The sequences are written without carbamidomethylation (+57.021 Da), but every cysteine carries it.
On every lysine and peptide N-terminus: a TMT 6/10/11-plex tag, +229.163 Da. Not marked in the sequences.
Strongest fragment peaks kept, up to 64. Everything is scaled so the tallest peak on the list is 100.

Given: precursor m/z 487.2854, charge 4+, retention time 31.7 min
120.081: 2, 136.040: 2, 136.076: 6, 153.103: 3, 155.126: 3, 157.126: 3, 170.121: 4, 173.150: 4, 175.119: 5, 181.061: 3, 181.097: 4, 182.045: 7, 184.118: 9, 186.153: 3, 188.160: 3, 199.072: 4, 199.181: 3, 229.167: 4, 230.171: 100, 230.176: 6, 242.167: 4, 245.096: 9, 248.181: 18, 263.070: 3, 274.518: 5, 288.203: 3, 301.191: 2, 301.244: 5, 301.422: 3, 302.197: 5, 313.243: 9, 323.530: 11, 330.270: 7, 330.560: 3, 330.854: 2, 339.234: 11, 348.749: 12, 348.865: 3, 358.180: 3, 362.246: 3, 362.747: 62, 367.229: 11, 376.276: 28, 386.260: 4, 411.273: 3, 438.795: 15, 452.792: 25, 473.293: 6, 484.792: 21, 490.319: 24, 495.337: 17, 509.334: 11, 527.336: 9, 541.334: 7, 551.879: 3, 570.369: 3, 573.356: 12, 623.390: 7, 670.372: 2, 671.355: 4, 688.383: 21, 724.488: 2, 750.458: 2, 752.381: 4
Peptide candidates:
1. HKPM[Oxidation]LIDM[Oxidation]NK [high]
PTMs: oxidation on M4 and oxidation on M8; Monoisotopic mass: 1945.1098 Da; Explained intensity: 57%; Backbone bonds with an ion: 8 of 9; Protein's organism: Mus musculus
Fragment assignments: b1^2 (184.12) | whole tag (230.17) | b2^3 (242.17) | b3^3 (274.52) | b4^3 (323.53) | a1 (339.23) | int PM[Oxidation]L (358.18) | b2^2 (362.75) | b1 (367.23) | y1 (376.28) | b3^2 (411.27) | y2-17 (473.29) | b4^2 (484.79) | y2 (490.32) | b5^2 (541.33) | y3-64 (573.36) | y4-64 (688.38) | b2 (724.49) | y4 (752.38)

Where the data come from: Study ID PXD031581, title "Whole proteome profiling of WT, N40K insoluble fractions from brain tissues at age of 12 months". Origin (species): Mus musculus. Hippocampus extracted with RIPA; insoluble pellet in 8 M urea/2% SDS, in-gel digestion, TMT labeling, basic pH RP-HPLC into 80 fractions, 2.5 h C18 nanoLC gradient, Q Exactive HF data-dependent MS/MS. Sample details: run type: fraction series; material: hippocampus; time: 12 months of age; extract: RIPA-insoluble fraction (8 M urea, 2% SDS); tmt mix: wild type and N40K transgenic; fraction: 32. Peptides were generated by digestion with trypsin. Instrument and fragmentation method: Q Exactive HF, HCD.